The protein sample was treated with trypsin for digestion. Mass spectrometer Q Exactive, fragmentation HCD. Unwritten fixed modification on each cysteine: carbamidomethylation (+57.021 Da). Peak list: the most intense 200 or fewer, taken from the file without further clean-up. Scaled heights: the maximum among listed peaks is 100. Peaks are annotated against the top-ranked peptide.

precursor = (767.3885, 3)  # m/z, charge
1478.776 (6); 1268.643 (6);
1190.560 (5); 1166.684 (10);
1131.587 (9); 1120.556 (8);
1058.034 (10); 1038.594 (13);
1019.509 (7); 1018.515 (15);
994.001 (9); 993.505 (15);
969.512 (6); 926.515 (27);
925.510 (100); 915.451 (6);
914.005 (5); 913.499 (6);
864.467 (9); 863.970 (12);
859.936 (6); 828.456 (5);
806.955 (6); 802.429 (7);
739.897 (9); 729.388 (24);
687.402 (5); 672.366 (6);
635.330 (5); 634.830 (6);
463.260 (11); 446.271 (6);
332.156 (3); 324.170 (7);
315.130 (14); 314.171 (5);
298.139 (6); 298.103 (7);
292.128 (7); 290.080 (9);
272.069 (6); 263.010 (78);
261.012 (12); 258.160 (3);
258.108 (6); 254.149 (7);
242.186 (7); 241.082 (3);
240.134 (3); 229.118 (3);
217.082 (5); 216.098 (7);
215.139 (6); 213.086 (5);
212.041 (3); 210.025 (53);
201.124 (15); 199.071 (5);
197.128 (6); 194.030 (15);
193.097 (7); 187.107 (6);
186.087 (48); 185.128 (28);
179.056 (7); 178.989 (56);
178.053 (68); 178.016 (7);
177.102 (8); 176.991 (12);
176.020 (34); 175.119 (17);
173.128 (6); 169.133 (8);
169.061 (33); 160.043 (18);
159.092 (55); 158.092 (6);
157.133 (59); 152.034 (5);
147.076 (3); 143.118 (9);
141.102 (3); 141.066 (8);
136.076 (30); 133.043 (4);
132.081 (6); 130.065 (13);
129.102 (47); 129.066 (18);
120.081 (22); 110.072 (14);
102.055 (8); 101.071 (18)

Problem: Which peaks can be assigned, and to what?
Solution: 101.071 [immonium Q]; 102.055 [immonium E]; 133.043 [immonium C(cam)]; 158.092 [a2]; 169.061 [b2-NH3]; 175.119 [y1]; 186.087 [b2]; 254.149 [internal PVG]; 298.103 [b3-NH3]; 315.130 [b3]; 446.271 [y4]; 463.260 [y9++]; 672.366 [y6]; 729.388 [y7]; 828.456 [y8]; 863.970 [y17++]; 864.467 [y17++ iso1]; 913.499 [y18++]; 914.005 [y18++ iso1]; 925.510 [y9]; 926.515 [y9 iso1]; 1038.594 [y10]; 1058.034 [y20++]; 1166.684 [y11]

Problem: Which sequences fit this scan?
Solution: GQECVDTGSSIKIPVGPETLGR
Probability: 99%

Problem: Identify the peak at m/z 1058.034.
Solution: The peak at m/z 1058.034 comes from y20++, that is, the last 20 residues (ECVDTGSSIKIPVGPETLGR), charge 2+.

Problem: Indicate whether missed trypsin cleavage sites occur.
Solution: 1; cleavage was missed after K12.